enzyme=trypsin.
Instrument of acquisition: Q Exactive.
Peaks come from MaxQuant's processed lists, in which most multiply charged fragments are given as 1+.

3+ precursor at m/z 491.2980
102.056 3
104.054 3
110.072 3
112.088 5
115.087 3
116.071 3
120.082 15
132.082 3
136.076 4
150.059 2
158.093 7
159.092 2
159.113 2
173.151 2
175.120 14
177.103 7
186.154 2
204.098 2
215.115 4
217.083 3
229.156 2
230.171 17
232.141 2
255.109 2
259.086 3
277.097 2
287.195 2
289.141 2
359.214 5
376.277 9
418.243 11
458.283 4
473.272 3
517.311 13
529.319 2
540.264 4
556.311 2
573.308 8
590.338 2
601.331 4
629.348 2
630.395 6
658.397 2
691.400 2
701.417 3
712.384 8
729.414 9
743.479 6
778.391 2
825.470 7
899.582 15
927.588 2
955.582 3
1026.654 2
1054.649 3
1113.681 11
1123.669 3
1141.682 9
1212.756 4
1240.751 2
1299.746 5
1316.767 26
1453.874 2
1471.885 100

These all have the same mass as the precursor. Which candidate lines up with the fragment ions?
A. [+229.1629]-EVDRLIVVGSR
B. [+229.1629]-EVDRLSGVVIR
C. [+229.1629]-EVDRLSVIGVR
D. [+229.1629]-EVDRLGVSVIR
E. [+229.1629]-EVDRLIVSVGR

E

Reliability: firm
Fragment ions: 102.056 (imm E), 112.088 (imm R-NH3), 158.093 (y(1)-NH3), 175.120 (y(1)), 215.115 (y(2)-NH3), 230.171 (whole tag), 232.141 (y(2)), 359.214 (b(1)), 418.243 (y(4)), 458.283 (b(2)), 517.311 (y(5)), 573.308 (b(3)), 630.395 (y(6)), 701.417 (a(4)), 712.384 (b(4)-NH3), 729.414 (b(4)), 743.479 (y(7)), 825.470 (b(5)-NH3), 899.582 (y(8)), 927.588 (a(6)), 955.582 (b(6)), 1026.654 (a(7)), 1054.649 (b(7)), 1113.681 (y(10)), 1123.669 (b(8)-H2O), 1141.682 (b(8)), 1212.756 (a(9)), 1240.751 (b(9)), 1471.885 (parent)